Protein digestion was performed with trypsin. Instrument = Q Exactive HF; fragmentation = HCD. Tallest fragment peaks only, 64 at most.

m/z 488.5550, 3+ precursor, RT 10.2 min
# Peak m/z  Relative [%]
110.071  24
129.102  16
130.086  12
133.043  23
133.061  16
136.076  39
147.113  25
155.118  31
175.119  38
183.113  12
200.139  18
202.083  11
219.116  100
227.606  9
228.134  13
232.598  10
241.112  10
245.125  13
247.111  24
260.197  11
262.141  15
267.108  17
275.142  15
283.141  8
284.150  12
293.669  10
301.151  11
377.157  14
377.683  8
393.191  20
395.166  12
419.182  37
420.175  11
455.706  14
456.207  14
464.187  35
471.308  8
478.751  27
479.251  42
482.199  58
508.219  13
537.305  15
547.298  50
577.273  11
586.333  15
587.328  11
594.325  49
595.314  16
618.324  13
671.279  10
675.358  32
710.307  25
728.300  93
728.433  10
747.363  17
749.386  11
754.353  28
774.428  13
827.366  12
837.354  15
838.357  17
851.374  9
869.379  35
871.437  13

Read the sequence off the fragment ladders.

The neutral mass of the precursor (m/z 488.5550, 3+) is 1462.643 Da.

y series, C-terminal end first, starting from the mass of water plus a proton (19.018):
y1 147.113: +128.095 = K
y2 260.197: +113.084 = L/I
y 537.305: +277.108 = a gap consistent with N + Y
y 594.325: +57.020 = G
y 754.353: +160.028 = C(+57.02)
y 869.379: +115.026 = D
From the last y ion to the intact peptide (MH+): 594.27 = residues left unassigned

b ions: N-terminus first, starting mass one proton (1.007):
b2 267.108: +266.101 = a gap consistent with E + H
b3 395.166: +128.058 = Q
b4 482.199: +87.033 = S
b6 710.307: +228.108 = a gap consistent with D + L/I, or E + V, or M + P

The complement of y 869.379 lies 113.08 from b 482.199: L/I

Combined: [266.101]QSLDC(+57.02)G[277.108]LK. These steps give only the mass of each gap. L is written for L/I.

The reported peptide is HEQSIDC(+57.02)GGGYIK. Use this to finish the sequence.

HE accounts for the 266.101 gap (calc. 266.102).
GGY accounts for the 277.108 gap (calc. 277.106).
Whole peptide: calculated 1462.651 Da, measured 1462.643.

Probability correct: 0.90
Marked peaks:
482.199 b4
594.325 y6
136.076 immonium Y
464.187 b8^2
869.379 y8
754.353 y7
147.113 y1
710.307 b6
110.071 immonium H
133.043 immonium C(cam)
267.108 b2
129.102 y1-H2O
537.305 y5
377.157 b3-H2O
130.086 y1-NH3
395.166 b3
577.273 b5-H2O
260.197 y2
232.598 b4-H2O^2
851.374 y8-H2O
377.683 y7^2